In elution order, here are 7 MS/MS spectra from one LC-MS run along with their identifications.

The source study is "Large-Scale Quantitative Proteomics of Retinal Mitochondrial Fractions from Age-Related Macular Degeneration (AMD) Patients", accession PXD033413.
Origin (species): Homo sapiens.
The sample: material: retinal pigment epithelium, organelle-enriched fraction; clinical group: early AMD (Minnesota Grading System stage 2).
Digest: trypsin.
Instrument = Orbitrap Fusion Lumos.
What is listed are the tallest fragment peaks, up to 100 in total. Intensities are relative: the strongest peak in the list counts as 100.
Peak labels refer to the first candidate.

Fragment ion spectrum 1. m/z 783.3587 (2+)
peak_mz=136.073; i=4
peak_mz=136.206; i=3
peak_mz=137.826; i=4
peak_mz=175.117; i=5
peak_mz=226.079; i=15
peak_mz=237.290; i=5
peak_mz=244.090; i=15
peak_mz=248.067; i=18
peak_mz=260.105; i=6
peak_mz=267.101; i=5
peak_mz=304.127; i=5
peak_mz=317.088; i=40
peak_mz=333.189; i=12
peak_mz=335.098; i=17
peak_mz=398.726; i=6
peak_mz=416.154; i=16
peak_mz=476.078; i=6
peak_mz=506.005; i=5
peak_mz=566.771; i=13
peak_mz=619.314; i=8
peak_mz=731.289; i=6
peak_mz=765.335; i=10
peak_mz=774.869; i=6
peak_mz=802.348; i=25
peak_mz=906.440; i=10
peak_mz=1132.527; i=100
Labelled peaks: 619.314 y5 | 906.440 y8 | 1132.527 y10 | 566.771 y10²⁺ | 248.067 b2 | 335.098 b3 | 317.088 b3-H2O | 416.154 b4-H2O | 260.105 int. VC[Carbamidomethyl]
Leading candidate: SC[Carbamidomethyl]SVPEGMVC[Carbamidomethyl]KPSK 90%
Theoretical neutral mass: 1564.7048 Da; Mass error: -1.2 ppm; Bond coverage: 5 of 13; Source protein: Noggin (NOG, Q13253); Location: 183-196; Neutral mass: 1564.703 Da

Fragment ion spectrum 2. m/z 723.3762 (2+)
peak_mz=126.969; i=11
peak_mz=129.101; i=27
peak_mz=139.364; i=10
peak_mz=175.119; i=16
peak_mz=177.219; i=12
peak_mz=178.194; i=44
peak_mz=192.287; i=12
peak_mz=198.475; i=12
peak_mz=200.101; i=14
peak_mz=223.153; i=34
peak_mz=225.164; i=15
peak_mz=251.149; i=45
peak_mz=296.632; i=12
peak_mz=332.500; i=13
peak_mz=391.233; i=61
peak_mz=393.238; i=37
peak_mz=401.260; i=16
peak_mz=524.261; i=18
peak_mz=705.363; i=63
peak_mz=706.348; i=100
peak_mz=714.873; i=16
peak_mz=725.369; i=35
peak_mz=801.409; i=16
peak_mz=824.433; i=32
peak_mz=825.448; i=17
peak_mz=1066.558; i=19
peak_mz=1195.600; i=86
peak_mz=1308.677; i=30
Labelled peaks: 175.119 y1 | 725.369 y6 | 824.433 y7 | 1066.558 y9 | 1195.600 y10 | 1308.677 y11 | 251.149 b2 | 223.153 a2
Leading candidate: HLEEIVHVEQGR 99%
Theoretical neutral mass: 1444.7423 Da; Mass error: -3.1 ppm; Bond coverage: 6 of 11; Source protein: AMP deaminase 2 (AMPD2, Q01433); Location: 387-398; Neutral mass: 1444.738 Da

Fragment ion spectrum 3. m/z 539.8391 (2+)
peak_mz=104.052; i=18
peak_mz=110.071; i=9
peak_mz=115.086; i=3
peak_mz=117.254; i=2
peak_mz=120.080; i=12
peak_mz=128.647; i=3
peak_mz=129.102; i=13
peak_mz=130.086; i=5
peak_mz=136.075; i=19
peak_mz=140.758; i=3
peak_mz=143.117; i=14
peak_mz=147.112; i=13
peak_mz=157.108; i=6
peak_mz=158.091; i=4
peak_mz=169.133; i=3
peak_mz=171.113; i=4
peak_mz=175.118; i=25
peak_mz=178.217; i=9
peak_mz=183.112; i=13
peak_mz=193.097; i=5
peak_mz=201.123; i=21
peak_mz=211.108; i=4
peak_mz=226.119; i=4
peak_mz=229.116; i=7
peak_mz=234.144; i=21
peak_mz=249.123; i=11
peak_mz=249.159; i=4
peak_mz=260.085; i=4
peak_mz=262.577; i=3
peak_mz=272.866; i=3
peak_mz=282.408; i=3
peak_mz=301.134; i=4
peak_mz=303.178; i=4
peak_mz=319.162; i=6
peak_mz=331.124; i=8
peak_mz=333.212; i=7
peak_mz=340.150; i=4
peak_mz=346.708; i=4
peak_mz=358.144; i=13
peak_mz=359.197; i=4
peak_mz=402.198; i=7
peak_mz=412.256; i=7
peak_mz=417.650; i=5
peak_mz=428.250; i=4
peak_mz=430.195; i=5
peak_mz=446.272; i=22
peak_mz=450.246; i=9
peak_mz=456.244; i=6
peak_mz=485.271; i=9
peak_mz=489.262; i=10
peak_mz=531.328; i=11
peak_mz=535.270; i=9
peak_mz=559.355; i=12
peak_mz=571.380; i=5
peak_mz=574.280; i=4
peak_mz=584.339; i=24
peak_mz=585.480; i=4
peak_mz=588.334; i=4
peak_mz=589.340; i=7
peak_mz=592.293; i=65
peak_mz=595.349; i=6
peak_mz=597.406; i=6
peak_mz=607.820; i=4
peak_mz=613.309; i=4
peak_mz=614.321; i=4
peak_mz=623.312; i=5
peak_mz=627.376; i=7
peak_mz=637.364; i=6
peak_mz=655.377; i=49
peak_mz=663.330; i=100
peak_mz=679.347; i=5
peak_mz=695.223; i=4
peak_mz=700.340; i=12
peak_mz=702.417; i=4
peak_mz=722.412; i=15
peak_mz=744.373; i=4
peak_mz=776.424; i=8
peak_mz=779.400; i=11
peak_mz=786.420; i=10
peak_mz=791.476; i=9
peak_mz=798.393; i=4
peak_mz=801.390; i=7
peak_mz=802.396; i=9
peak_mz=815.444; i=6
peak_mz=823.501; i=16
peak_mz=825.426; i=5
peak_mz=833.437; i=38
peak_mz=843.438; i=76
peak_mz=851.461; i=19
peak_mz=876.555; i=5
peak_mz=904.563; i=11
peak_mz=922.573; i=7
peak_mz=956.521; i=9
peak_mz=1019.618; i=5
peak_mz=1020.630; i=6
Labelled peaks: 175.118 y1 | 597.406 y5 | 823.501 y7 | 412.256 y7²⁺ | 922.573 y8 | 595.349 b5 | 346.708 b6²⁺ | 791.476 b7 | 904.563 b8 | 157.108 y1-H2O | 158.091 y1-NH3 | 531.328 parent-NH3²⁺
Leading candidate: RVPELPVIR 90%
Theoretical neutral mass: 1077.6659 Da; Mass error: -2.1 ppm; Bond coverage: 7 of 8; Source protein: Lipid droplet-associated hydrolase (LDAH, Q9H6V9); Location: 151-159; Neutral mass: 1077.664 Da
Probably mixed in: KADIGVAMGIAGSDVSK (3+), giving 147.112 y1 | 234.144 y2 | 333.212 y3 | 428.250 b4 | 485.271 b5 | 535.270 y5 | 584.339 b6 | 592.293 y6 | 655.377 b7 | 663.330 y7 | 786.420 b8 | 833.437 y9 | 843.438 b9 | 956.521 b10

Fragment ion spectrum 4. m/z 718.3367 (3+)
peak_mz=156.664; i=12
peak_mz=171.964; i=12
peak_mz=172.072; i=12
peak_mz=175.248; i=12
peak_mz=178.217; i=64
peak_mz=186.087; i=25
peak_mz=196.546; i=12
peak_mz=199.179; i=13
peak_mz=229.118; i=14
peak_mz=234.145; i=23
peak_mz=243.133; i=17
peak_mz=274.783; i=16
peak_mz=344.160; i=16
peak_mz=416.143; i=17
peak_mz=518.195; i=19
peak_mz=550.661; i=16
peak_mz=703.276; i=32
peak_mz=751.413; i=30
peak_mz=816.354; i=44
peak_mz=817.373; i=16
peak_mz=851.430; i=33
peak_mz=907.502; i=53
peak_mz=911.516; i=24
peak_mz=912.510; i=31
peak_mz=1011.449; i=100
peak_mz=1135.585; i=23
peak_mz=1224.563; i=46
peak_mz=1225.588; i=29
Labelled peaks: 851.430 y7 | 1011.449 y8 | 1224.563 y10 | 186.087 b2 | 703.276 b6 | 816.354 b7
Leading candidate: GQC[Carbamidomethyl]DLELINVC[Carbamidomethyl]NENSLFK 90%
Theoretical neutral mass: 2151.9929 Da; Mass error: -2.1 ppm; Bond coverage: 6 of 17; Source protein: Clathrin heavy chain 1 (CLTC, Q00610); Location: 924-941; Neutral mass: 2151.988 Da

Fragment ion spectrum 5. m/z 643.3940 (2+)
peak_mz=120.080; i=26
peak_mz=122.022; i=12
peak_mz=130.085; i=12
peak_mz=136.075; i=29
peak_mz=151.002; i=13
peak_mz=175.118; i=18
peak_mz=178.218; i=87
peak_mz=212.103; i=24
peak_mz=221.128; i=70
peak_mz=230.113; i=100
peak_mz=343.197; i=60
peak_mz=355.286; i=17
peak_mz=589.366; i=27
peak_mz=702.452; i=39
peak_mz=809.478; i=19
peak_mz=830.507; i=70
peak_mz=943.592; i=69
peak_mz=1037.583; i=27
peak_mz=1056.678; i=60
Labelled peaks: 175.118 y1 | 589.366 y5 | 702.452 y6 | 830.507 y7 | 943.592 y8 | 1056.678 y9 | 230.113 b2 | 343.197 b3 | 212.103 b2-H2O
Leading candidate: TQLIQLSTLLR 99%
Theoretical neutral mass: 1284.7765 Da; Mass error: -2.4 ppm; Bond coverage: 6 of 10; Source protein: TBC1 domain family member 15 (TBC1D15, Q8TC07); Location: 497-507; Neutral mass: 1284.773 Da

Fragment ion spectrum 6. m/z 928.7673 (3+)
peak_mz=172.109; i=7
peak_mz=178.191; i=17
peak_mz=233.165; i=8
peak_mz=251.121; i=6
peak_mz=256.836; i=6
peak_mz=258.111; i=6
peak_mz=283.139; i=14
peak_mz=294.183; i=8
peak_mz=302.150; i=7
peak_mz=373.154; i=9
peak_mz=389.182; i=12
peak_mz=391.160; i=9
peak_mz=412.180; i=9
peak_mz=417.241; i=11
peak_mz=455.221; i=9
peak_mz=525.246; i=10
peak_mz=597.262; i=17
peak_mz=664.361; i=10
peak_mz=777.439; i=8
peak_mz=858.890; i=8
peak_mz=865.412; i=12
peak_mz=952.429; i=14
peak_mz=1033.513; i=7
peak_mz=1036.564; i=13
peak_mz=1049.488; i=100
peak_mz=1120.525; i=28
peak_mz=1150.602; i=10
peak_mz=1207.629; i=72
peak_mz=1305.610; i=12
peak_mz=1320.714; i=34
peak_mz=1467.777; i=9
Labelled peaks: 417.241 y3 | 865.412 y7 | 952.429 y8 | 1049.488 y9 | 525.246 y9²⁺ | 1120.525 y10 | 1305.610 y12 | 858.890 y16²⁺ | 251.121 a2 | 283.139 int. PGQ | 389.182 int. PSGF | 412.180 int. PGQE | 597.262 int. PGQEGQ
Leading candidate: MFGFLGTSGGLPGQEGQAPSGFEDLER 90%
Theoretical neutral mass: 2783.2861 Da; Mass error: -2.2 ppm; Bond coverage: 7 of 26; Source protein: Unconventional myosin-VIIa (MYO7A, Q13402); Location: 946-972; Neutral mass: 2783.280 Da

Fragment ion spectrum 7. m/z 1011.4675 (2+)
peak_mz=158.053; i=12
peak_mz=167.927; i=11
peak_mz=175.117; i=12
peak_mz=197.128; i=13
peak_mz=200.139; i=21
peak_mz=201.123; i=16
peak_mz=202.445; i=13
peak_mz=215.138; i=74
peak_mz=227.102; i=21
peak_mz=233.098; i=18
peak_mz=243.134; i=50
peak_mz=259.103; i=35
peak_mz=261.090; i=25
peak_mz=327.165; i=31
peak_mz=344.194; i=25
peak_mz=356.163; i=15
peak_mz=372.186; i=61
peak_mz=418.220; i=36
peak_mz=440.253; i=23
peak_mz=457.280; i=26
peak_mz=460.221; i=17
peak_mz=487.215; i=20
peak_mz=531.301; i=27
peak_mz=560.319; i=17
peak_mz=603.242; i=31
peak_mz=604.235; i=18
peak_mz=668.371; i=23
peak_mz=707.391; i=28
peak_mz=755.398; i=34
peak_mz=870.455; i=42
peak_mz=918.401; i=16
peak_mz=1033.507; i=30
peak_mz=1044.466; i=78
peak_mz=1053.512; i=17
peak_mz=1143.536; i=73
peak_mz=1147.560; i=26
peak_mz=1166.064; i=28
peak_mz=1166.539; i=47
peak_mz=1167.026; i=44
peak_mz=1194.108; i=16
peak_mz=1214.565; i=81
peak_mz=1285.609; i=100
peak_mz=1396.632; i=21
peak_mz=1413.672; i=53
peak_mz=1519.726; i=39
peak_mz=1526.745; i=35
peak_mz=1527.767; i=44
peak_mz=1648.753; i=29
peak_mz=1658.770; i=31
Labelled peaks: 560.319 y4 | 707.391 y5 | 870.455 y6 | 1033.507 y7 | 1147.560 y8 | 1519.726 y12 | 1648.753 y13 | 243.134 b2 | 356.163 b3-H2O | 215.138 a2
Leading candidate: ELMEGSDLNYYFNWIK 99%
Theoretical neutral mass: 2020.9241 Da; Mass error: -1.8 ppm; Bond coverage: 8 of 15; Source protein: V-type proton ATPase subunit H (ATP6V1H, Q9UI12); Location: 154-169; Neutral mass: 2020.920 Da
Probably mixed in: ISGNIDTPEGGFDAMLQAAVC[Carbamidomethyl]ESHIGWR (3+), giving 201.123 b2 | 372.186 b4 | 418.220 y3 | 531.301 y4 | 755.398 y6 | 1044.466 y8 | 1143.536 y9 | 1285.609 y11 | 1413.672 y12